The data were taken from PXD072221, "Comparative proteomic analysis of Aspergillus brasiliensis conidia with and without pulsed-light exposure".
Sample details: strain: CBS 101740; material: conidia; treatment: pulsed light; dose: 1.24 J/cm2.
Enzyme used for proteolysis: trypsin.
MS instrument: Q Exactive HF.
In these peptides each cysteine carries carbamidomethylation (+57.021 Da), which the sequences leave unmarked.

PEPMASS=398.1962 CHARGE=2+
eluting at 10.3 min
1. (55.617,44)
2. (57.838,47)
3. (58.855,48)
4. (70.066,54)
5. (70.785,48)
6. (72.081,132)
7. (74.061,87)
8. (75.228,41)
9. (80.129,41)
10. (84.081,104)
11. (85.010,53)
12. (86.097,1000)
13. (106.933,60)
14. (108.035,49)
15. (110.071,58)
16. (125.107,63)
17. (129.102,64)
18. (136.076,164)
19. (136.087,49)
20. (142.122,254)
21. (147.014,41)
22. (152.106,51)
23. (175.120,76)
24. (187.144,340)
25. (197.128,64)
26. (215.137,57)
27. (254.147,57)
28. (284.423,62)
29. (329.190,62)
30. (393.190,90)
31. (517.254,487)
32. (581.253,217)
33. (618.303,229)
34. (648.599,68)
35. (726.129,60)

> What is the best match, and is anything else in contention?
{"LTGMAM(ox)R": "85%"}

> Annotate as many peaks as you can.
74.061 -> immonium T | 86.097 -> immonium L/I | 175.120 -> y1 | 187.144 -> a2 | 197.128 -> b2-H2O | 215.137 -> b2 | 254.147 -> b3-H2O | 393.190 -> y3 | 517.254 -> y5-CH4SO | 581.253 -> y5 | 618.303 -> y6-CH4SO

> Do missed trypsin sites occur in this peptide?
No site was missed.

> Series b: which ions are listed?
b2.

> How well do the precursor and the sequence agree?
With a calculated m/z of 398.1962, the error comes to 0.0 ppm.

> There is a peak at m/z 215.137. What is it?
The identity of the m/z 215.137 peak is b2: the first 2 residues (LT), charge 1+.